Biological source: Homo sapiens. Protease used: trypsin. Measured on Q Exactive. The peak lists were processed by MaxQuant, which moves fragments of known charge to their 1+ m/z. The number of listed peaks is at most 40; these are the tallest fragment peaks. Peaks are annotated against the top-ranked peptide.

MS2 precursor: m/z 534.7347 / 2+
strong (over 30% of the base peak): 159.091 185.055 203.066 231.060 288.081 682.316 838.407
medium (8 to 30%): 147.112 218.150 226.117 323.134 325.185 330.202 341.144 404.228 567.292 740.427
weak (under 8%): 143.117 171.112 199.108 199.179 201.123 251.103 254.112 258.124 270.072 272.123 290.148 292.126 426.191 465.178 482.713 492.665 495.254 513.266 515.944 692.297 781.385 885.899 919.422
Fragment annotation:
m/z 147.11: y1
m/z 218.15: y2
m/z 404.23: y3
m/z 567.29: y4
m/z 682.32: y5
m/z 781.39: y6
m/z 838.41: y7
m/z 231.06: b2
m/z 288.08: b3
m/z 201.12: y2-NH3
m/z 270.07: b3-H2O
m/z 203.07: a2
m/z 258.12: int(WA)
m/z 272.12: int(DGV)
m/z 465.18: int(DYW)
m/z 159.09: immonium W
Putative IDs:
1. DDGVDYWAK (0.99)
Modifications: none; Calculated mass: 1067.4560 Da; Explained intensity: 65%; Backbone bonds with an ion: 7 of 8; Species: Homo sapiens; Observed mass: 1067.455 Da; Residues the ladder does not order: none